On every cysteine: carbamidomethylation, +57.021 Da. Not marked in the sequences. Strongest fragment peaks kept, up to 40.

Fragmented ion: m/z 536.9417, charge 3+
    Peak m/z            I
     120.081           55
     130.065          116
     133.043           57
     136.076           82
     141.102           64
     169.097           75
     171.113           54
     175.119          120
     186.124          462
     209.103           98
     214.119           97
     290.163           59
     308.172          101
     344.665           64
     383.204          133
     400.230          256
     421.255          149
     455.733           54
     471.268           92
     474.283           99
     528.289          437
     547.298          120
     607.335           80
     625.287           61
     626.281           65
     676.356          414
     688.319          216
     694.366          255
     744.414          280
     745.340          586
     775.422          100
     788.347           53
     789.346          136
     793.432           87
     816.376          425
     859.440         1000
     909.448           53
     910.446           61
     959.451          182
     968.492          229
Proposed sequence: HAVLWSVAGCGAPQR
How sure: 99%
Could also be: -
Chemical formula: C70H109N23O19S; Theoretical neutral mass: 1607.7991 Da; Precursor mass error: +2.6 ppm; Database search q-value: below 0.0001; Organism: Toxoplasma gondii; Precursor neutral mass: 1607.803 Da; Residues whose order the peaks leave open: H1-A2, P13-Q14
Assignments:
133.043  Imm-C(cam)
141.102  int AP-CO
169.097  int AP
171.113  int AV
175.119  y_1
209.103  b_2
290.163  b_3-H2O
308.172  b_3
344.665  y_6++
383.204  y_3-NH3
400.230  y_3
421.255  b_4
471.268  y_4
528.289  y_5
607.335  b_5
676.356  b_6-H2O
688.319  y_6
694.366  b_6
745.340  y_7
775.422  b_7-H2O
793.432  b_7
816.376  y_8

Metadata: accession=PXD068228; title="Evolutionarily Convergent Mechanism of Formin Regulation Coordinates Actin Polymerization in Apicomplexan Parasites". This one is from Toxoplasma gondii ME49. Proteolysis was carried out with trypsin. The measurements were made on Orbitrap Eclipse.